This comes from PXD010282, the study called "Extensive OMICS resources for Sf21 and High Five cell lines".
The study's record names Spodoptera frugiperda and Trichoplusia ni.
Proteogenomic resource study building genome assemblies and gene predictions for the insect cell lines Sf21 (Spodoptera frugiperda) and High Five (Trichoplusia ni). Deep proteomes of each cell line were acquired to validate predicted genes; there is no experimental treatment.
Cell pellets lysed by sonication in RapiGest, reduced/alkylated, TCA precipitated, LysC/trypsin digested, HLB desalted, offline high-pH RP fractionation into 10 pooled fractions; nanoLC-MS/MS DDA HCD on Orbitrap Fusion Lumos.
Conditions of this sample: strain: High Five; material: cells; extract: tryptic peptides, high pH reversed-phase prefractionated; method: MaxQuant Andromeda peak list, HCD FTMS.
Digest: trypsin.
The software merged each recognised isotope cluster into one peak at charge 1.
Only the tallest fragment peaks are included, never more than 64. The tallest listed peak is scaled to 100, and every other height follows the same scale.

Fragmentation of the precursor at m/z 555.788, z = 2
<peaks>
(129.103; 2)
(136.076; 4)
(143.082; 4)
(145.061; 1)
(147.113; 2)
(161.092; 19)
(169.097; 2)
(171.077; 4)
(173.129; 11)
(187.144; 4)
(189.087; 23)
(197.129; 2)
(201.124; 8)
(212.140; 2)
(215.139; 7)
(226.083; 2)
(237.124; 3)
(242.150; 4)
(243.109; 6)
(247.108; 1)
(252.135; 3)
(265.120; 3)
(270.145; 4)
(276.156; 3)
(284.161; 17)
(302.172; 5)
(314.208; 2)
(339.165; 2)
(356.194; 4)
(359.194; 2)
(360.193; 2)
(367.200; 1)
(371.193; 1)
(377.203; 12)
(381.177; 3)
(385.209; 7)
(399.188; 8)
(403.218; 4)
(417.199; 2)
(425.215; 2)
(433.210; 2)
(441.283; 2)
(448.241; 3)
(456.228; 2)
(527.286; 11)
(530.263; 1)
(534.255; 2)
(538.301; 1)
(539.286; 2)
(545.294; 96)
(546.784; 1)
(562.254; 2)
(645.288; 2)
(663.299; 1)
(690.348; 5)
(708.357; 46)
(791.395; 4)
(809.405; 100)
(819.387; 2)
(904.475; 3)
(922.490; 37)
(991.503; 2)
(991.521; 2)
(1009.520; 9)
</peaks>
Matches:
  TSITYPATEK (confident)
Modified residues: none | Chemical formula: C49H79N11O18 | Calculated monoisotopic mass: 1109.5605 Da | Matched intensity: 90% | From protein: m7GpppX diphosphatase (LOC113505511, A0A7E5WTA2) | Residues: 117-126 | Observed mass: 1109.561 Da | Residues the ladder does not order: none
Peak labels:
y1 +K 147.113
y2 +E 276.156
y3 +T 377.203
y4 +A 448.241
y5 +P 545.294
y6 +Y 708.357
y7 +T 809.405
y8 +I 922.490
y9 +S 1009.520
b2 +TS 189.087
b3 +I 302.172
b4 +T 403.218
y1-H2O 129.103
y3-H2O 359.194
y5-H2O 527.286
y6-H2O 690.348
y7-H2O 791.395
y8-H2O 904.475
y9-H2O 991.503
b2-H2O 171.077
b3-H2O 284.161
b4-H2O 385.209
a2 161.092
precursor-H2O++ 546.784
int. PA 169.097
int. SI-CO 173.129
int. IT-CO 187.144
int. IT-H2O 197.129
int. SI 201.124
int. IT 215.139
int. TY-CO 237.124
int. TY-H2O 247.108
int. PAT-H2O 252.135
int. TY 265.120
int. PAT 270.145
int. PATE 399.188
int. TYPA 433.210
imm. Y 136.076